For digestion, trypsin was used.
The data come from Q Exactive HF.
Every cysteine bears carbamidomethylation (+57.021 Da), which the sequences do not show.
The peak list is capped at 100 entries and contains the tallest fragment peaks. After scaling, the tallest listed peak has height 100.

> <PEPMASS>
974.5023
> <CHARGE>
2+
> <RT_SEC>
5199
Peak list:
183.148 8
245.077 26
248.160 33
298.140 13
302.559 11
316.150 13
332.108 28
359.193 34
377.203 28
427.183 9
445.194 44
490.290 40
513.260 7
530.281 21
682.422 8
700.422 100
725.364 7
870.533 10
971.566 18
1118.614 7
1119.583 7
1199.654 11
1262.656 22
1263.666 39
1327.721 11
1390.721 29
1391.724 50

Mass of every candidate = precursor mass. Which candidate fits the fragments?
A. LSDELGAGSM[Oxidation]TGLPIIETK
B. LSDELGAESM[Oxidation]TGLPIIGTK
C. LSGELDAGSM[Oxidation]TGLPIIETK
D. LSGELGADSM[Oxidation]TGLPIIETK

Result: A, LSDELGAGSM[Oxidation]TGLPIIETK. Per candidate, the matched b and y ions number 11 for A, 5 for B, 8 for C and 8 for D.

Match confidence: 99%
Ion assignments:
245.077 int. DE
248.160 y2
298.140 b3-H2O
316.150 b3
332.108 int. SDE
359.193 y3-H2O
377.203 y3
427.183 b4-H2O
445.194 b4
490.290 y4
682.422 y6-H2O
700.422 y6
870.533 y8
971.566 y9
1118.614 y10
1262.656 y12
1390.721 y14